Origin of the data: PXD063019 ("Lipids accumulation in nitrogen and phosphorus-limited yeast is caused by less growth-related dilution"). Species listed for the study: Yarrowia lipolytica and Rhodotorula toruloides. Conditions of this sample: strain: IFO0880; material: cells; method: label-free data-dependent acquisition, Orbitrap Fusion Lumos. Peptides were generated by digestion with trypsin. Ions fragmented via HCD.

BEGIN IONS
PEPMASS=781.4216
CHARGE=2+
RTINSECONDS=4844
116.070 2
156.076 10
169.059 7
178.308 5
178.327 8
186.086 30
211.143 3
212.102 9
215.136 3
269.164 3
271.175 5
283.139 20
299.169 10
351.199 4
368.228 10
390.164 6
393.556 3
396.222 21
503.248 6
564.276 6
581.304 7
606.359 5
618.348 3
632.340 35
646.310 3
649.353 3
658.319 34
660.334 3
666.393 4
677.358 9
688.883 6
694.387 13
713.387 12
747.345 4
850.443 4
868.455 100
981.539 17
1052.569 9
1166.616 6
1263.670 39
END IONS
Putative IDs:
1. ANLPNALPLPYELH (almost certain)
Mods: none
Monoisotopic mass: 1560.8300 Da
Bond coverage: 9 of 13
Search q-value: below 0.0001
Observed mass: 1560.829 Da
Ion assignments: y1 (156.076), b2-NH3 (169.059), b2 (186.086), int LP (211.143), int PN (212.102), y2 (269.164), a3 (271.175), int PNA (283.139), b3 (299.169), a4 (368.228), int PYE (390.164), b4 (396.222), int LPYE (503.248), b6-NH3 (564.276), b6 (581.304), int PNALPL (606.359), y11++ (632.340), y5 (658.319), a7 (666.393), b7-NH3 (677.358), y12++ (688.883), b7 (694.387), int PLPYEL (713.387), y7-H2O (850.443), y7 (868.455), y8 (981.539), y9 (1052.569), y10 (1166.616), y11 (1263.670)